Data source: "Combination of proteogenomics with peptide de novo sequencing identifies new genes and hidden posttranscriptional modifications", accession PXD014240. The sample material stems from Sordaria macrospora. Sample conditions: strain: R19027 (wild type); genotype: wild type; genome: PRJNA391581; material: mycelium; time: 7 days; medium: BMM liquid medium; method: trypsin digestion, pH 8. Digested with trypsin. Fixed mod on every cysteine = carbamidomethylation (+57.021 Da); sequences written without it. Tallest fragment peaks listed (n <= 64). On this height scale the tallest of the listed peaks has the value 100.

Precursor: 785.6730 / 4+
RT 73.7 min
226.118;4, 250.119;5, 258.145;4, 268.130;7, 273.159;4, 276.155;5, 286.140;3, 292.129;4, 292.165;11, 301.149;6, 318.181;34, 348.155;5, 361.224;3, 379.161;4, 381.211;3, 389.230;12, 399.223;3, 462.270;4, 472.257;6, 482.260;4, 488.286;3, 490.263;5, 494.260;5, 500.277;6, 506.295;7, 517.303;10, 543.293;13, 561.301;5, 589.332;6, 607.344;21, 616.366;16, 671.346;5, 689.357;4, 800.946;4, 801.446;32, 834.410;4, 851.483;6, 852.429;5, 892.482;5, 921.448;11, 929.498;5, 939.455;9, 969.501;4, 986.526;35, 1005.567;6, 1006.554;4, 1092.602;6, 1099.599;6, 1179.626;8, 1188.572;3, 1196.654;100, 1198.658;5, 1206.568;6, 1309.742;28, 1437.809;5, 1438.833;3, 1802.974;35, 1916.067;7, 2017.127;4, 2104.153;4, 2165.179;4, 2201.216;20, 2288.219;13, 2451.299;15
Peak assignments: 258.15 y2-H2O, 268.13 int(PST-H2O), 276.16 y2, 286.14 int(PST), 292.13 int(QY), 292.17 int(YK), 301.15 int(TAQ), 318.18 b3, 348.16 int(YSP), 379.16 int(QYS), 399.22 int(PSTI), 462.27 a5, 472.26 b5-H2O, 490.26 b5, 494.26 int(TTYK), 500.28 y4-NH3, 506.30 int(TYKL), 517.30 y4, 543.29 b6-H2O, 561.30 b6, 616.37 y5, 671.35 b7-H2O, 689.36 b7, 800.95 y14++, 801.45 y7, 834.41 b8-H2O, 851.48 y15++, 852.43 b8, 921.45 b9-H2O, 929.50 y8, 939.46 b9, 969.50 y9-NH3, 986.53 y9, 1092.60 y20-NH3++, 1099.60 y10, 1179.63 y11-NH3, 1196.65 y11, 1206.57 b12-H2O, 1309.74 y12, 1802.97 y16, 1916.07 y17, 2017.13 y18, 2104.15 y19, 2201.22 y20, 2288.22 y21, 2451.30 y22
Proposed sequence: GFIATAQYSPSTITTYKLPLGQGQVQLEK
Posterior probability: 99%
Modified residues: none
Monoisotopic mass: 3138.6601 Da
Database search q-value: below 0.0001
From protein: 6-phosphogluconolactonase (SMACR_07732, A0A8S8ZMK4)